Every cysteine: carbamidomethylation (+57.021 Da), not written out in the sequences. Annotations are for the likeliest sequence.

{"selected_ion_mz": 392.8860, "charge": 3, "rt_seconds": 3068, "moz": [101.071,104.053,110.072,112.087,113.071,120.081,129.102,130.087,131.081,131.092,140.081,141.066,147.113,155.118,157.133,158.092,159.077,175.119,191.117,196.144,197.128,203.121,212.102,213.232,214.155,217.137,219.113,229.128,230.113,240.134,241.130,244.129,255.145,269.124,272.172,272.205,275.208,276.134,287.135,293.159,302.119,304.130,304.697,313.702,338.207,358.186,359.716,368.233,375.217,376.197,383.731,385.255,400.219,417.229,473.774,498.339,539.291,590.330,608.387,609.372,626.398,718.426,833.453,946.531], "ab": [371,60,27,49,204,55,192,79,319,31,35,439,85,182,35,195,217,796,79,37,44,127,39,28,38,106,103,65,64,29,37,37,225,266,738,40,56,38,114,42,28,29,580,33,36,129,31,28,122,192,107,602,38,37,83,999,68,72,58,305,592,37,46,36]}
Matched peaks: 147.113 [y1 +K], 275.208 [y2 +K], 590.330 [y4 +WE], 718.426 [y5 +K], 359.716 [y5++], 833.453 [y6 +D], 417.229 [y6++], 946.531 [y7 +L], 473.774 [y7++], 539.291 [y8++ +M], 129.102 [y1-H2O], 130.087 [y1-NH3], 203.121 [a2], 104.053 [immonium M]
Proposed sequence: VMLDKWEKK
Probability: 90%
Formula: C54H89N13O14S; Theoretical neutral mass: 1175.6373 Da; Backbone bonds with an ion: 7 of 8; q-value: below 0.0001; Source protein: Cytochrome P450 4B1 (Cyp4b1, Q64462); Protein's organism: Mus musculus; Order not shown by the fragments: W6-E7

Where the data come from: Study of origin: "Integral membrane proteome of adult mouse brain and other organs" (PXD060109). Sample source (organism): Mus musculus. Recorded for this sample: genotype: wild type; material: kidney; extract: integral membrane fraction (carbonate-extracted); time: adult. Peptides were generated by digestion with trypsin.